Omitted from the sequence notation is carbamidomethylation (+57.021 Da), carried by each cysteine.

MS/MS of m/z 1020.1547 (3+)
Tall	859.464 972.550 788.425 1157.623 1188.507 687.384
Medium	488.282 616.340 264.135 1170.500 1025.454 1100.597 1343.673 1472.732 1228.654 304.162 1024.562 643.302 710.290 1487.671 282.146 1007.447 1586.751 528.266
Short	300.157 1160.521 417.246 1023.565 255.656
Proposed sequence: EAGWEHPAFYPTTVEDAGQLATAQALER
Reliability: firm
Modified residues: none; Monoisotopic mass: 3057.4468 Da; Error: -1.5 ppm; Bonds covered: 17 of 27; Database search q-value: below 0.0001; Stretches of unproven order: E1-H6, P7-F9, P11-T13, E27-R28
Fragment annotation:
300.157 y5-NH3^2
304.162 y2
417.246 y3
488.282 y4
528.266 internal PTTVE
616.340 y5
687.384 y6
710.290 b6
788.425 y7
859.464 y8
972.550 y9
1007.447 b9-H2O
1025.454 b9
1100.597 y10
1157.623 y11
1160.521 a10
1170.500 b10-H2O
1188.507 b10
1228.654 y12
1343.673 y13
1472.732 y14
1487.671 b13
1586.751 b14

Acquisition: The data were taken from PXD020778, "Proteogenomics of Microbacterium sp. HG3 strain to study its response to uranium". The sample is from Microbacterium sp. Peptides were produced with trypsin as the protease. The peptides were measured on Q Exactive HF.